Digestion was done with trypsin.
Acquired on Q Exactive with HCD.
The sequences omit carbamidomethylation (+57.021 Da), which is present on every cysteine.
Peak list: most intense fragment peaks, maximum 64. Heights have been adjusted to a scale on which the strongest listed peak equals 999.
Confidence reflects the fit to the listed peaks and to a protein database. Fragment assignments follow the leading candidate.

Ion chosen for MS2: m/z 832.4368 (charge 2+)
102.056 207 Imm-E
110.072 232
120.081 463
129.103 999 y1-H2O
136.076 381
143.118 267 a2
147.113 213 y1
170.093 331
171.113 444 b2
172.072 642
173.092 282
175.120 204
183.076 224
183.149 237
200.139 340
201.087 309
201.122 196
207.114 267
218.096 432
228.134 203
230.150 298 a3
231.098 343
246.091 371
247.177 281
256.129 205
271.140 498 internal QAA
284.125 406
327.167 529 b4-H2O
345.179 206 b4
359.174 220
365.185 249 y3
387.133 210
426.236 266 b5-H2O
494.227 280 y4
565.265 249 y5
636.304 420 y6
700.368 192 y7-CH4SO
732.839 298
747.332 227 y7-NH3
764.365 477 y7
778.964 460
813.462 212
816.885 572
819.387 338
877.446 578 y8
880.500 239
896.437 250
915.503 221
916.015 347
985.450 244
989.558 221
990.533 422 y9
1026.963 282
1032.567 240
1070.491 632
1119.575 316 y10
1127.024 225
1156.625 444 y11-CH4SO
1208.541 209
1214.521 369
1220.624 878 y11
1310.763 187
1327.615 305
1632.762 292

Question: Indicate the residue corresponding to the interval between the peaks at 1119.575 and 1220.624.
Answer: They sit 101.049 apart, and that matches threonine (T) (residue mass 101.048).

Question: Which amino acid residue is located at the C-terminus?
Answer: K (lysine).

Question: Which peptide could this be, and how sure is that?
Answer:
* VASSVTELIQAAEAM(ox)K (90%)

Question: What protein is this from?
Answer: Talin-1 (TLN1, P54939, Gallus gallus), residues 2275 to 2290; it is shared, with other genes numbering 1.

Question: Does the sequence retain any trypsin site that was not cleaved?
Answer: There are none.

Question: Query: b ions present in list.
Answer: b2 and b4.

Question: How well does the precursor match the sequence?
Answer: That is an error of +5.5 ppm, since the calculated m/z is 832.4322.